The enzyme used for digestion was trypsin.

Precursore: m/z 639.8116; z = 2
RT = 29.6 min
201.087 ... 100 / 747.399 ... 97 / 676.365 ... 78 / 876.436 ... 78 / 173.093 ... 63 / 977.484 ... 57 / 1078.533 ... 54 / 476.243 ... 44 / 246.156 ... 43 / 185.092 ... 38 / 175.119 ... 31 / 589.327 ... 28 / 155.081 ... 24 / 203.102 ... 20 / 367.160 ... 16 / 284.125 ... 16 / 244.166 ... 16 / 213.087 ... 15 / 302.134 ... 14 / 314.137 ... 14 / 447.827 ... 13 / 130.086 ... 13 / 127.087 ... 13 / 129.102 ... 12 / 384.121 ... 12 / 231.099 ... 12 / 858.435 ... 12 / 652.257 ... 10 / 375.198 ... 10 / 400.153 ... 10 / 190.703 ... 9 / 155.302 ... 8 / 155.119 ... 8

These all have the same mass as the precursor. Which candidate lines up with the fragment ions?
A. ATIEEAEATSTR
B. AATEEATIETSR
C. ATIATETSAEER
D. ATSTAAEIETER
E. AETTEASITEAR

AETTEASITEAR, candidate E. b and y ions matched: 2 for A, 1 for B, 2 for C, 2 for D and 12 for E.

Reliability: 99%
Peak identities:
173.093 → a2
175.119 → y1
185.092 → internal TT-H2O
201.087 → b2
203.102 → internal TT
213.087 → internal ET-H2O
231.099 → internal ET
246.156 → y2
284.125 → b3-H2O
302.134 → b3
375.198 → y3
476.243 → y4
589.327 → y5
676.365 → y6
747.399 → y7
858.435 → y8-H2O
876.436 → y8
977.484 → y9
1078.533 → y10